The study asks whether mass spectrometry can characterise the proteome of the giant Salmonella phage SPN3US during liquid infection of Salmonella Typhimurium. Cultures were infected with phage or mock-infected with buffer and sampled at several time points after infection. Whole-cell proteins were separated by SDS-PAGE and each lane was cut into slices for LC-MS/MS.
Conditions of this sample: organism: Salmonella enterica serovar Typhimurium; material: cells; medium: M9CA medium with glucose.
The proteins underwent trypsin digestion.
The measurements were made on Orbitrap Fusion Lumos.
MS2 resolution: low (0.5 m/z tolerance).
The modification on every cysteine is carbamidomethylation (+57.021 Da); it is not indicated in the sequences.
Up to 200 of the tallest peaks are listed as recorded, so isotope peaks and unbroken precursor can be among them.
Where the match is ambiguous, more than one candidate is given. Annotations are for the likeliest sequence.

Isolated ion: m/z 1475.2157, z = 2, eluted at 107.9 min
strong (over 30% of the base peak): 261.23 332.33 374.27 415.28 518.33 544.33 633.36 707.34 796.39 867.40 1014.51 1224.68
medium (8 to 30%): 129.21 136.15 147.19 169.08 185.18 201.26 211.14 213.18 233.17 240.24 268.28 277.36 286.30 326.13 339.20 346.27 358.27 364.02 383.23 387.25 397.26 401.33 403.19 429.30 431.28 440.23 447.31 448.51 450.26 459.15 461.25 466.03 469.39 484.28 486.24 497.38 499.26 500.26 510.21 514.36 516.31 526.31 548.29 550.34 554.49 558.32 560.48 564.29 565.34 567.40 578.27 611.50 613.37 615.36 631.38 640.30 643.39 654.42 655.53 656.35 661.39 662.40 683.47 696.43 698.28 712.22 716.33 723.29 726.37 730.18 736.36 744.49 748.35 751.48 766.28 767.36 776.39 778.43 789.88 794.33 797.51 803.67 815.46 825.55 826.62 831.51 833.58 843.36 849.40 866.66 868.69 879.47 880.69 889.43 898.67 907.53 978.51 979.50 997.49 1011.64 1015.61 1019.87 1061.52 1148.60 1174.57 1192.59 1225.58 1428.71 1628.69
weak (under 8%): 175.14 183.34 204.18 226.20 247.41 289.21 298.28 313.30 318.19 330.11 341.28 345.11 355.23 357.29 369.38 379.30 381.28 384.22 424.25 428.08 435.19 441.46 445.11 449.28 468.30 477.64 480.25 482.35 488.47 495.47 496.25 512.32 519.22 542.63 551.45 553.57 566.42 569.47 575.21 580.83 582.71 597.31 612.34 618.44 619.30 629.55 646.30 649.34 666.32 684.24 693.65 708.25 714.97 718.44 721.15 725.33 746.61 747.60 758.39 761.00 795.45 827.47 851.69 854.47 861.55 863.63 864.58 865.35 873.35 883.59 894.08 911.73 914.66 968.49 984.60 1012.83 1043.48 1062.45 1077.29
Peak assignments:
147.19	y1
204.18	y2
261.23	y3
374.27	y4
461.25	y5
518.33	y6
633.36	y7
796.39	y8
867.40	y9
1014.51	y10
1224.68	y12
1428.71	y14
714.97	y14^2
1628.69	y16
332.33	b3
431.28	b4
578.27	b5
707.34	b6
794.33	b7
907.53	b8
978.51	b9
1192.59	b11
357.29	y4-17
615.36	y7-18
778.43	y8-18
849.40	y9-18
997.49	y10-17
776.39	b7-18
889.43	b8-18
1061.52	b10-18
1174.57	b11-18
233.17	a2
403.19	a4
550.34	a5
879.47	a8 or y17^2
519.22	y6 M+1
708.25	b6 M+1
795.45	b7 M+1
797.51	y8 M+1
979.50	b9 M+1
1015.61	y10 M+1
1062.45	b10-18 M+1
1225.58	y12 M+1
Likeliest peptide: YPAVM(ox)ESIATLEAEGFPIFAYDGSLGGK
Confidence: very high, 99%
Mods: oxidation on M5
Molecular formula: C135H201N29O43S
Intensity explained: 38%
Bonds covered: 21 of 27
Measured neutral mass: 2948.417 Da